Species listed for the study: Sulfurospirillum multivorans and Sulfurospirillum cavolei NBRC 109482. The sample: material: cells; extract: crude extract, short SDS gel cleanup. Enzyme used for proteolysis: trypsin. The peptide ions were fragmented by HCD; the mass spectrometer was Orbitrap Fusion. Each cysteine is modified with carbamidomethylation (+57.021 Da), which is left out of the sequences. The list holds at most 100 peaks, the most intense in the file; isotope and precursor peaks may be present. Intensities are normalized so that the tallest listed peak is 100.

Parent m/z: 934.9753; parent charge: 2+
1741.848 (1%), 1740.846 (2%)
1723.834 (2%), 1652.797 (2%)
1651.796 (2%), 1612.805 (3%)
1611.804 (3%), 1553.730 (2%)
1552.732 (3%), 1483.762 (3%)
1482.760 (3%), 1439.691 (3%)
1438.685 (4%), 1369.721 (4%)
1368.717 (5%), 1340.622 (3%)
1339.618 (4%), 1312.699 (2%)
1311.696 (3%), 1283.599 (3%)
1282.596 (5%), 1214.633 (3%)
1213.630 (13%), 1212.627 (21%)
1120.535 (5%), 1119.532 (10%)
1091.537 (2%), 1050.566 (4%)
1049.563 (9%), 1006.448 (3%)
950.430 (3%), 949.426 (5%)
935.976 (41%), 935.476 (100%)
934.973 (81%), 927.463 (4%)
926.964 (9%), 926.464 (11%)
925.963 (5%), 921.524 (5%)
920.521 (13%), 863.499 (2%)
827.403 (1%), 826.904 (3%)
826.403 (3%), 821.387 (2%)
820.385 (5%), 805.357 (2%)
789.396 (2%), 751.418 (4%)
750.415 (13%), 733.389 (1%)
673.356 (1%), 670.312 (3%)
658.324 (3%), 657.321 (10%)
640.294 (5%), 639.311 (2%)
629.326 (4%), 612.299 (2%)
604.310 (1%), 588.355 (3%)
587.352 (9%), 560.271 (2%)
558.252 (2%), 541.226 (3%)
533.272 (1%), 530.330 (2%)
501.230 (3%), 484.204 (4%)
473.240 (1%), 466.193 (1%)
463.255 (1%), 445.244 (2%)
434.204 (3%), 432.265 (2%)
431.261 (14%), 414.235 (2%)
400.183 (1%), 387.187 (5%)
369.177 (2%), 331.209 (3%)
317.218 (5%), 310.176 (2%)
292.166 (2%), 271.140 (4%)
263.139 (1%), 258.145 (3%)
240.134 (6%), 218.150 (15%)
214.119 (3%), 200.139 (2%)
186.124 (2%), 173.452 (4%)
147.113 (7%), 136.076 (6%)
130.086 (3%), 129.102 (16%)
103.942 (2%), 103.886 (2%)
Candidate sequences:
1. KEENGVYEGIYGVNVAK (confidence 0.99)
Molecular formula: C83H129N21O28; Error: +2.4 ppm; Explained intensity: 95%; Cleavages seen: 16 of 16
Ions assigned:
- y1-H2O, 129.10
- y1-NH3, 130.09
- imm(Y), 136.08
- y1, 147.11
- int VN-CO, 186.12
- y2-H2O, 200.14
- int VN, 214.12
- y2, 218.15
- b2-H2O, 240.13
- b2, 258.15
- int VY, 263.14
- int NGV, 271.14
- y3, 317.22
- b3-H2O, 369.18
- b3, 387.19
- int ENGV, 400.18
- y4-NH3, 414.24
- y4, 431.26
- y4 isotope, 432.27
- int NGVY, 434.20
- b4-NH3, 484.20
- b4, 501.23
- y5, 530.33
- b5-NH3, 541.23
- b5, 558.25
- b10^2, 560.27
- y6, 587.35
- y6 isotope, 588.36
- a6, 629.33
- b6-H2O, 639.31
- b6-NH3, 640.29
- b6, 657.32
- b6 isotope, 658.32
- b12^2, 670.31
- y7-NH3, 733.39
- y7, 750.42
- y7 isotope, 751.42
- b7, 820.39
- b7 isotope, 821.39
- b15^2, 826.40
- b15^2 isotope, 826.90
- b15^2 2nd isotope, 827.40
- y8, 863.50
- y9, 920.52
- y9 isotope, 921.52
- p-H2O^2, 925.96
- p-NH3^2, 926.46
- p-NH3^2 isotope, 926.96
- p-NH3^2 2nd isotope, 927.46
- p^2, 934.97
- p^2 isotope, 935.48
- p^2 2nd isotope, 935.98
- b8, 949.43
- b8 isotope, 950.43
- b9, 1006.45
- y10, 1049.56
- y10 isotope, 1050.57
- a10, 1091.54
- b10, 1119.53
- b10 isotope, 1120.54
- y11, 1212.63
- y11 isotope, 1213.63
- y11 2nd isotope, 1214.63
- b11, 1282.60
- b11 isotope, 1283.60
- y12, 1311.70
- y12 isotope, 1312.70
- b12, 1339.62
- b12 isotope, 1340.62
- y13, 1368.72
- y13 isotope, 1369.72
- b13, 1438.69
- b13 isotope, 1439.69
- y14, 1482.76
- y14 isotope, 1483.76
- b14, 1552.73
- b14 isotope, 1553.73
- y15, 1611.80
- y15 isotope, 1612.81
- b15, 1651.80
- b15 isotope, 1652.80
- y16-NH3, 1723.83
- y16, 1740.85
- y16 isotope, 1741.85